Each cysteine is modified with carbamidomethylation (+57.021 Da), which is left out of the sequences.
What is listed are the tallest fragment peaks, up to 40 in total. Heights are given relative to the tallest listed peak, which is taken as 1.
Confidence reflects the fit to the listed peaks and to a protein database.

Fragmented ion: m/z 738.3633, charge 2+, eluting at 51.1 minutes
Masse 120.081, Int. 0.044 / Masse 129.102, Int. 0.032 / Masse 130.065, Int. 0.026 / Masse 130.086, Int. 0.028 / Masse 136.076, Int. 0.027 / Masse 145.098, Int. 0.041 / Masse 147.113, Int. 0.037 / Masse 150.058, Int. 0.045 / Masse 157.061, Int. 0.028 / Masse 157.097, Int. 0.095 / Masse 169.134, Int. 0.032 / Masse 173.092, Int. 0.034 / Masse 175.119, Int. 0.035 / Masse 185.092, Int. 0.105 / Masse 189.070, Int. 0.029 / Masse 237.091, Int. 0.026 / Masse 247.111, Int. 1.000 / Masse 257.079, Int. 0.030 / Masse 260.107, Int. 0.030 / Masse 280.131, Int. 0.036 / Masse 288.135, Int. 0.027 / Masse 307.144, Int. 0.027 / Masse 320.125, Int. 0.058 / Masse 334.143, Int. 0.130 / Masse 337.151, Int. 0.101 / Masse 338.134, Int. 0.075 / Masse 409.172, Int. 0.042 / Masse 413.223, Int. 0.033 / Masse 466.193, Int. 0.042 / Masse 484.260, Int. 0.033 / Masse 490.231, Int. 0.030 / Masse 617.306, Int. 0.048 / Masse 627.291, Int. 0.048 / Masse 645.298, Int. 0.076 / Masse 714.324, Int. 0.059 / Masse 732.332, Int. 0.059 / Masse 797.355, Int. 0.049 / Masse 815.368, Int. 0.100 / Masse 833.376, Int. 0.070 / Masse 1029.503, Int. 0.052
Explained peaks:
150.058 y1
247.111 y2
334.143 y3
173.092 b2
645.298 b6
732.332 b7
833.376 b8
1029.503 b10
490.231 b5-H2O
627.291 b6-H2O
714.324 b7-H2O
815.368 b8-H2O
145.098 a2
617.306 a6
157.097 SP-CO internal
185.092 SP internal
120.081 imm(F)
ID: TATSFHSTPVLSPM (99%)
PTMs: none | Chemical formula: C65H102N16O21S | Mass error: -0.4 ppm | Neutral mass: 1474.712 Da

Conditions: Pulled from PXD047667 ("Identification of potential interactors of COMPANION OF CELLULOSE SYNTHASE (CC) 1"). organism=Arabidopsis thaliana. Experimental condition: material: seedlings; time: 10 days growth; medium: liquid half-strength Murashige and Skoog with 1% sucrose; extract: microsomal fraction, anti-GFP immunoprecipitation. The peptides result from digestion with trypsin. Instrument = Q Exactive HF; fragmentation = HCD.